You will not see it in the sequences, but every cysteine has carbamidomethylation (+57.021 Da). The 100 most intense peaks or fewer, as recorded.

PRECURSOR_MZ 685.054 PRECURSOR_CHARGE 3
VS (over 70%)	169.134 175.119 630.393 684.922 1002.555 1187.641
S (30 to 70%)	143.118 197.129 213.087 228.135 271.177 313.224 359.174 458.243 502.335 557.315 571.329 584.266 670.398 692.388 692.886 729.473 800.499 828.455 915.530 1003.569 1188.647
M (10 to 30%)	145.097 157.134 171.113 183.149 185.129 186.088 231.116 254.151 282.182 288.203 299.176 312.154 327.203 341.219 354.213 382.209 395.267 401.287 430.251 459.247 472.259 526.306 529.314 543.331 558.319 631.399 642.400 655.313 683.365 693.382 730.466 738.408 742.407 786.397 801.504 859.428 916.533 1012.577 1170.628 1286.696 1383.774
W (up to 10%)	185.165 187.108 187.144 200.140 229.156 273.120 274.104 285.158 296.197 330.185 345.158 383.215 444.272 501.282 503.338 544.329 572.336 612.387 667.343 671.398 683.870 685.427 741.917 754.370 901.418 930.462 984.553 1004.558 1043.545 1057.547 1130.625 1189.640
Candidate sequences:
  IGGIMVVPVGQSDAVQTLIR (confidence 0.99)
Elemental formula: C90H157N25O27S | Monoisotopic mass: 2052.1401 Da | Explained intensity: 66% | Bonds covered: 17 of 19 | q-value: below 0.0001 | From protein: Protein-L-isoaspartate O-methyltransferase (pcm, A1B5M0) | Precursor neutral mass: 2052.140 Da | Order taken from the database: I1-G2, A14-V15
What each peak is: 143.118 a2 | 169.134 VP-CO internal | 171.113 b2 | 175.119 y1 | 186.088 GQ internal | 197.129 VP internal | 200.140 a3 | 228.135 b3 | 231.116 MV internal | 254.151 PVG internal | 271.177 y2-NH3 | 273.120 GQS internal | 274.104 SDA internal | 285.158 VGQ internal | 288.203 y2 | 296.197 VVP internal | 313.224 a4 | 330.185 MVV internal | 341.219 b4 | 359.174 GGIM internal | 382.209 PVGQ internal | 383.215 PVGQ internal iso1 | 395.267 VVPV internal | 401.287 y3 | 472.259 b5 | 502.335 y4 | 503.338 y4 iso1 | 543.331 a6 | 571.329 b6 | 572.336 b6 iso1 | 584.266 PVGQSD internal | 612.387 y5-H2O | 630.393 y5 | 631.399 y5 iso1 | 642.400 a7 | 670.398 b7 | 671.398 b7 iso1 | 692.388 y13²⁺ | 692.886 y13²⁺ iso1 | 693.382 y13²⁺ iso2 | 741.917 y14²⁺ | 800.499 y7 | 801.504 y7 iso1 | 915.530 y8 | 916.533 y8 iso1 | 984.553 y9-H2O | 1002.555 y9 | 1130.625 y10 | 1170.628 y11-NH3 | 1187.641 y11 | 1188.647 y11 iso1 | 1286.696 y12 | 1383.774 y13

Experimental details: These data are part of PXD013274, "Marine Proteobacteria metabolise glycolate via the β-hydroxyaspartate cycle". Origin (species): Paracoccus denitrificans PD1222. Digestion enzyme: trypsin. Instrument for these spectra: Q Exactive.